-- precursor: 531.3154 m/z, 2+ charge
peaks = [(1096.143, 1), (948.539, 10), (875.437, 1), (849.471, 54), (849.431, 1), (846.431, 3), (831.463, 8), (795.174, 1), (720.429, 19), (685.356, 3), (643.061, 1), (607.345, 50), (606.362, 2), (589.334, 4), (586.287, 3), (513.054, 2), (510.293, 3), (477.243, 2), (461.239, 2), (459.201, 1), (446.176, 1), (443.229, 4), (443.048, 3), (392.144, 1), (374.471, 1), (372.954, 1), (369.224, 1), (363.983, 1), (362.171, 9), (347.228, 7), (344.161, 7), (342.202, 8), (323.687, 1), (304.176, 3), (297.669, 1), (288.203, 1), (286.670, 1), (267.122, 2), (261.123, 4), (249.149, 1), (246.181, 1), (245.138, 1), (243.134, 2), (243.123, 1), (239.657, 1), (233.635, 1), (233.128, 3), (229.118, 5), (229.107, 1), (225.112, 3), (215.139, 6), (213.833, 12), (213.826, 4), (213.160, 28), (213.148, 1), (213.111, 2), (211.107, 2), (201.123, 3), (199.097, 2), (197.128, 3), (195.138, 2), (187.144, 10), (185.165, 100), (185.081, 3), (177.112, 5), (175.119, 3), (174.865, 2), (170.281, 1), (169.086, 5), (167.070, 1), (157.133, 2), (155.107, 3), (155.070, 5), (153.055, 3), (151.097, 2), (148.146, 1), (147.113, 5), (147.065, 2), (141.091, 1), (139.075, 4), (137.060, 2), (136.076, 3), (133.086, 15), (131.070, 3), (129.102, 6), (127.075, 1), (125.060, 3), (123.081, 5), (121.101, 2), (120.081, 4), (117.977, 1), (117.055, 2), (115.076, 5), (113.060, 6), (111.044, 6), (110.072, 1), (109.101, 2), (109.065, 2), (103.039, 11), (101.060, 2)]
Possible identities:
1) LVELPYTVK: 99%
Modifications: none | Elemental formula: C51H84N10O14 | Precursor mass error: -0.6 ppm | Share of listed intensity explained: 63% | Backbone bonds with an ion: 8 of 8 | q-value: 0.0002 | Source protein: tRNA N6-adenosine threonylcarbamoyltransferase (OSGEP, Q9NPF4) | Residues: 190-198 | Protein's organism: Homo sapiens
Interpreted peaks: 147.11 -> y1, 246.18 -> y2, 347.23 -> y3, 510.29 -> y4, 607.35 -> y5, 304.18 -> y5^2+, 720.43 -> y6, 849.47 -> y7, 948.54 -> y8, 213.16 -> b2, 342.20 -> b3, 129.10 -> y1-18, 589.33 -> y5-18, 831.46 -> y7-18, 185.17 -> a2, 201.12 -> int. TV, 211.11 -> int. VE-18, 215.14 -> int. EL-28, 229.12 -> int. VE, 233.13 -> int. PY-28, 243.13 -> int. EL, 261.12 -> int. PY, 344.16 -> int. PYT-18, 362.17 -> int. PYT, 461.24 -> int. PYTV, 136.08 -> Y immonium

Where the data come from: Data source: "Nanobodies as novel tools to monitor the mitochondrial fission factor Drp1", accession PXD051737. Sample species: Homo sapiens. Sample details: strain: U2OS; material: cell lysate pull-down (bound fraction); extract: nanotrap immunoprecipitation. Enzyme: trypsin. Measured on Q Exactive HF. Charge deconvolution was applied to those fragments whose charge was readable.